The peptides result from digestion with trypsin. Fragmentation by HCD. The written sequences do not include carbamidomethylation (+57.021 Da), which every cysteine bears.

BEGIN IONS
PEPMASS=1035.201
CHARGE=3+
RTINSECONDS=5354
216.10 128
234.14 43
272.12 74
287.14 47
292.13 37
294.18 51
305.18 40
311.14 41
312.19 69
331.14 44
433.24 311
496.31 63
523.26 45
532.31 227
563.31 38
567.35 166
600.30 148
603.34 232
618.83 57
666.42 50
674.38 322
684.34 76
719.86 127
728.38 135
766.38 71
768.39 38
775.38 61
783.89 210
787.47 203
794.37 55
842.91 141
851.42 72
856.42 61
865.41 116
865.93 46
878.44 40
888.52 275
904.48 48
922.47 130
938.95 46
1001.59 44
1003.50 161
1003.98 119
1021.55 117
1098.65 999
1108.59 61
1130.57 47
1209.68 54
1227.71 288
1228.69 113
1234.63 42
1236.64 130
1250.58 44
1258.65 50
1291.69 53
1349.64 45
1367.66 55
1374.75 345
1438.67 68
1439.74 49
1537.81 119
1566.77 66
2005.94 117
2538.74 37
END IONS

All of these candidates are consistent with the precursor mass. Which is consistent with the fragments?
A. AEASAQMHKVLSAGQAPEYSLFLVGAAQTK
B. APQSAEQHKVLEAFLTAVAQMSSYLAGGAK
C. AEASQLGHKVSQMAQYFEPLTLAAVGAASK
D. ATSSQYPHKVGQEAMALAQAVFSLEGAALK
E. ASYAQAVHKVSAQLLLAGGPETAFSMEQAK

C, that is, AEASQLGHKVSQMAQYFEPLTLAAVGAASK. b and y ions matched in the spectrum: 3 for A, 0 for B, 29 for C, 1 for D and 0 for E.

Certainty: near certain
Fragment annotation: 234.14 = y2; 305.18 = y3; 433.24 = y5; 532.31 = y6; 603.34 = y7; 674.38 = y8; 787.47 = y9; 888.52 = y10; 1001.59 = y11; 1098.65 = y12; 1227.71 = y13; 1374.75 = y14; 1537.81 = y15; 272.12 = b3; 600.30 = b6; 794.37 = b8; 922.47 = b9; 1021.55 = b10; 1108.59 = b11; 1236.64 = b12; 618.83 = b12^2; 1367.66 = b13; 684.34 = b13^2; 719.86 = b14^2; 1566.77 = b15; 783.89 = b15^2; 865.41 = b16^2; 938.95 = b17^2; 2005.94 = b18; 1209.68 = y13-18; 1349.64 = b13-18; 775.38 = b15-17^2; 856.42 = b16-18^2; 216.10 = int(SQ); 287.14 = int(ASQ); 292.13 = int(QY); 294.18 = int(PLT-18); 311.14 = int(YF); 312.19 = int(PLT); 331.14 = int(QMA); 496.31 = int(PLTLA); 567.35 = int(PLTLAA)